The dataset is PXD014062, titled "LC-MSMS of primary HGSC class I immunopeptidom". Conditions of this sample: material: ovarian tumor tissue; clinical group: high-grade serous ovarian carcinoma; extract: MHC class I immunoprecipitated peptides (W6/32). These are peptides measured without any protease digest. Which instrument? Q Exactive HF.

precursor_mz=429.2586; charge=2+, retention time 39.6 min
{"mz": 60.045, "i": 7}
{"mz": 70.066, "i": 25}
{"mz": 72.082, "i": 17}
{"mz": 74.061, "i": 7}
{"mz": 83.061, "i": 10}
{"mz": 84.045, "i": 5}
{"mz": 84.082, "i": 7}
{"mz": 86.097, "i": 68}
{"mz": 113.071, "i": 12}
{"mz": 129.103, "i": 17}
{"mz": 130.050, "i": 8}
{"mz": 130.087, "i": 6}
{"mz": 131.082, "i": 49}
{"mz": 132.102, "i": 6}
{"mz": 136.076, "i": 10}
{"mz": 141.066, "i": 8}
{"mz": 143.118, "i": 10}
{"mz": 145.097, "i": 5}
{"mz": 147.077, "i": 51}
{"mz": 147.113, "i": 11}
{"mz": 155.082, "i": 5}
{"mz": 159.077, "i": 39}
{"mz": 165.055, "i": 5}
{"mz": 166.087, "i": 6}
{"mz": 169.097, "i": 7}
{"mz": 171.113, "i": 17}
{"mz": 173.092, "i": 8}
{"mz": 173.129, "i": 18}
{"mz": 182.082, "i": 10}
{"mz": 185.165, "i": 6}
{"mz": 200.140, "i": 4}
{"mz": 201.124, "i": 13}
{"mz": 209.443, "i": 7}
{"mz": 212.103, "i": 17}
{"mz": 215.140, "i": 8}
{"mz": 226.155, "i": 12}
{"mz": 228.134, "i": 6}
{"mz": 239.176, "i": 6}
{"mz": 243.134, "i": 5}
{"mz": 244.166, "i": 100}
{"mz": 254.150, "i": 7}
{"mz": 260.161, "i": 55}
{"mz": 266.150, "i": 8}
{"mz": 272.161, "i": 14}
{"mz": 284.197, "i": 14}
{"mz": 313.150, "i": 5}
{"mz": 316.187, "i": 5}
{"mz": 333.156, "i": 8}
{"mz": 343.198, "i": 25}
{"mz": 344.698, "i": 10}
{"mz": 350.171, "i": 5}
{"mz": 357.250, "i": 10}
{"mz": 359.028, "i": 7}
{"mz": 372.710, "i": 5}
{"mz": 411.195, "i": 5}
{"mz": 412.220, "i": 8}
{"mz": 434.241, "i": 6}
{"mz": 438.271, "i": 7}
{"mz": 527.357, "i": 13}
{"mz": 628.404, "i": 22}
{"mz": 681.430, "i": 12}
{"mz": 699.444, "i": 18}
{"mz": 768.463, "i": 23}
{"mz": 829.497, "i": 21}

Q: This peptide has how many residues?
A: A total of 9 residues.

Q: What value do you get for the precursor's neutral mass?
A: Neutral mass = 2 × (m/z − 1.00728) = 856.503 Da.

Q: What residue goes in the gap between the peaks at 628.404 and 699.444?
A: The peaks are 71.040 apart, matching alanine (A) with residue mass 71.037.

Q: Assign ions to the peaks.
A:
147.113  y1 +K
244.166  y2 +P
357.250  y3 +I
527.357  y5 +VA
628.404  y6 +T
699.444  y7 +A
159.077  b2 +AS
129.103  y1-H2O
130.087  y1-NH3
226.155  y2-H2O
681.430  y7-H2O
768.463  y8-H2O
141.066  b2-H2O
212.103  b3-H2O
313.150  b4-H2O
412.220  b5-H2O
131.082  a2
143.118  int VA-CO
145.097  int AT-CO
155.082  int AT-H2O
171.113  int VA
173.092  int AT
173.129  int TV-CO
201.124  int TV
254.150  int ATV-H2O
272.161  int ATV
284.197  int VAI
343.198  int ATVA
60.045  immonium S
70.066  immonium P
72.082  immonium V
74.061  immonium T
84.082  immonium K-NH3
86.097  immonium L/I

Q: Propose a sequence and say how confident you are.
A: ASATVAIPK
Certainty: very strong
Also possible: nothing close

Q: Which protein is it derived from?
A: Vigilin (HDLBP, Q00341), residues 151 to 159.

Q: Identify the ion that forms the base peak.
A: The ion observed at m/z 244.166 is y2. It represents the last 2 residues (PK), charge 1+.

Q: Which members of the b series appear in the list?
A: b2.

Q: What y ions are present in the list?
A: y1, y2, y3, y5, y6 and y7.